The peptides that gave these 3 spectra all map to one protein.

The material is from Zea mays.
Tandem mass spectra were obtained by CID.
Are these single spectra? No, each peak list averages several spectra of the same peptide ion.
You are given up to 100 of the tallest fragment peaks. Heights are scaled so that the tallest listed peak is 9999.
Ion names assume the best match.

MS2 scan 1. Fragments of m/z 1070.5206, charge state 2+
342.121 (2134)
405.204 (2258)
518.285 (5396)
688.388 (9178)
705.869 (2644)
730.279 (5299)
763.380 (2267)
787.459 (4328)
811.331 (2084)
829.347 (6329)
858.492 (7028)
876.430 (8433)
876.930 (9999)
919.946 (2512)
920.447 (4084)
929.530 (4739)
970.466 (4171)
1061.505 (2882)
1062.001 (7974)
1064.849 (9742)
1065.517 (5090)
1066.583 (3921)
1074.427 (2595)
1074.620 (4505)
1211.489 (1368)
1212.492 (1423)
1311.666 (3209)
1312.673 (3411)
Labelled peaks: 405.204 is y3, 518.285 is y4, 688.388 is y6, 787.459 is y7, 858.492 is y8, 929.530 is y9, 1066.583 is y10, 1311.666 is y13, 705.869 is y14++, 763.380 is y15++, 876.430 is y17++, 919.946 is y18++, 970.466 is y19++, 730.279 is b7, 829.347 is b8, 1074.427 is b11, 1211.489 is b12, 811.331 is b8-H2O, 1061.505 is precursor-H2O++, 1062.001 is precursor-NH3++, 342.121 is internal PED, 876.930 is y17++ isotope, 920.447 is y18++ isotope, 1212.492 is b12 isotope, 1312.673 is y13 isotope
Top candidate: AETSPEDVGGMHAAVGILTER - 99%

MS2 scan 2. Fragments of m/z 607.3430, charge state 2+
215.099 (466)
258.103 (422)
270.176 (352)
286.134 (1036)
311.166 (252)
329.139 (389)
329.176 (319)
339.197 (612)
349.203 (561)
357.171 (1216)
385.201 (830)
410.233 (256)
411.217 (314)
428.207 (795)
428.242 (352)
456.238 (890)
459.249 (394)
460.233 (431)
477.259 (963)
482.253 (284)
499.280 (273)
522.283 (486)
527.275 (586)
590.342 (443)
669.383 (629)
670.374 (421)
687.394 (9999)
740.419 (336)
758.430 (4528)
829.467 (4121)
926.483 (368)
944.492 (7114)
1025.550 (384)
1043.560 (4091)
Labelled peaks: 349.203 is y3, 477.259 is y4, 590.342 is y5, 687.394 is y6, 758.430 is y7, 829.467 is y8, 944.492 is y9, 1043.560 is y10, 522.283 is y10++, 270.176 is b3, 385.201 is b4, 456.238 is b5, 527.275 is b6, 459.249 is y4-H2O, 460.233 is y4-NH3, 669.383 is y6-H2O, 670.374 is y6-NH3, 740.419 is y7-H2O, 926.483 is y9-H2O, 1025.550 is y10-H2O, 428.242 is a5, 499.280 is a6, 215.099 is internal VD, 258.103 is internal DAA, 286.134 is internal VDA, 339.197 is internal PIQ, 357.171 is internal VDAA, 410.233 is internal APIQ
Top candidate: AVVDAAPIQTTK - 99%

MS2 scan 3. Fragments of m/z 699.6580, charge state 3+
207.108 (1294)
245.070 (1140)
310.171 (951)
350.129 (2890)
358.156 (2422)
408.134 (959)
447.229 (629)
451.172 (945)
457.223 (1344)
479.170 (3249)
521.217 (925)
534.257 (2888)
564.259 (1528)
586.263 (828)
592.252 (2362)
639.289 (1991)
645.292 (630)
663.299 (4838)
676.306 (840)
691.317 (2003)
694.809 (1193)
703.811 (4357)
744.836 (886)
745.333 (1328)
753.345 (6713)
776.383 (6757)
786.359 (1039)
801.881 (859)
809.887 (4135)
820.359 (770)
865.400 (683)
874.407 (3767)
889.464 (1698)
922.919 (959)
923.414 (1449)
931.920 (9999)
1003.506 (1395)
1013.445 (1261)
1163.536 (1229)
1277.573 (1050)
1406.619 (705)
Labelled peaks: 310.171 is y2, 447.229 is y3, 534.257 is y4, 663.299 is y5, 776.383 is y6, 889.464 is y7, 1003.506 is y8, 1163.536 is y9, 1277.573 is y10, 639.289 is y10++, 1406.619 is y11, 703.811 is y11++, 753.345 is y12++, 809.887 is y13++, 874.407 is y14++, 931.920 is y15++, 1013.445 is y16++, 350.129 is b3, 479.170 is b4, 592.252 is b5, 691.317 is b6, 820.359 is b7, 645.292 is y5-H2O, 694.809 is y11-H2O++, 744.836 is y12-NH3++, 865.400 is y14-H2O++, 922.919 is y15-H2O++, 923.414 is y15-NH3++, 207.108 is a2, 451.172 is a4, 564.259 is a5, 245.070 is internal DE, 358.156 is internal DEL, 408.134 is internal YDE, 457.223 is internal DELV, 521.217 is internal YDEL, 745.333 is y12-NH3++ isotope
Top candidate: AYDELVENC(cam)NILESHYK - 99%

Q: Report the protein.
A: Pyruvate, phosphate dikinase 1, chloroplastic (PPDK1, P11155).

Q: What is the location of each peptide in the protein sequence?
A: AVVDAAPIQTTK (63-74), AYDELVENCNILESHYK (375-391), AETSPEDVGGMHAAVGILTER (503-523).

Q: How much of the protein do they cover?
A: 50 of 947 amino acid residues (5%).